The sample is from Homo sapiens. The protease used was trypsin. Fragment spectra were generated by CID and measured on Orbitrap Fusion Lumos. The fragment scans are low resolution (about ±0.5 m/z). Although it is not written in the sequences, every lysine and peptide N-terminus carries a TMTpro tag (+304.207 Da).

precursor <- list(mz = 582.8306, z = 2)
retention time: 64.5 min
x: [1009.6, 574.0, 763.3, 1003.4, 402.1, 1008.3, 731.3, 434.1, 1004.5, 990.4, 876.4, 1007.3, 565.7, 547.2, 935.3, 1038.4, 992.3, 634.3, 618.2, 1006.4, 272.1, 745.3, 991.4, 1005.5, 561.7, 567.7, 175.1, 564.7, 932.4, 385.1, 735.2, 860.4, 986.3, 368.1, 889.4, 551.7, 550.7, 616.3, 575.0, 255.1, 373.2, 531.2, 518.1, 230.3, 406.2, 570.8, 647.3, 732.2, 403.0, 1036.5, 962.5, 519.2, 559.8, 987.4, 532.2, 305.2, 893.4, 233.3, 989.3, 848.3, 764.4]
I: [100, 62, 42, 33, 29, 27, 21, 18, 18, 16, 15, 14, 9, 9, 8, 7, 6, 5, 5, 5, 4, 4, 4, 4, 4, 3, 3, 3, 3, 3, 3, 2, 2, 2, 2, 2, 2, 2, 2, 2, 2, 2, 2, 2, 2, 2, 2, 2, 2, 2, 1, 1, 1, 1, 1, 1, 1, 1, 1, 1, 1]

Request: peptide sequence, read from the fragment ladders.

Precursor m/z 582.8306, charge 2+, neutral mass 1163.647 Da.

Stepping through the y ions from the C-terminus, beginning from water plus a proton (19.018):
y1 175.1: +156.1 = R
y3 402.1: +227.0 = a gap that may be A + R, or L/I + N, or Q + V (this step gives no order)
y5 618.2: +216.1 = a gap that may be C + L/I, or D + T, or E + S (this step gives no order)
y6 731.3: +113.1 = L/I
From the last y ion up to MH+: 433.4 = E with the terminal +304.21

From the N-terminus, the b series, with one proton (1.007) as its origin:
b1 434.1: +433.1 = E with the terminal +304.21
b2 547.2: +113.1 = L/I
b3 634.3: +87.1 = S
b4 763.3: +129.0 = E
b5 876.4: +113.1 = L/I
b6 990.4: +114.0 = N
Remainder from the last b ion to MH+ minus water: 156.2 = R

EISELNR matches; calculated mass 1163.647 Da. The mass differences alone cannot distinguish L from I.

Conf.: firm
Labelled peaks: 175.1 -> y1, 402.1 -> y3, 618.2 -> y5, 731.3 -> y6, 434.1 -> b1, 547.2 -> b2, 634.3 -> b3, 763.3 -> b4, 876.4 -> b5, 990.4 -> b6, 272.1 -> y2-NH3, 385.1 -> y3-NH3, 745.3 -> b4-H2O, 735.2 -> a4, 574.0 -> precursor-H2O(2+), 403.0 -> y3+i, 732.2 -> y6+i, 764.4 -> b4+i, 991.4 -> b6+i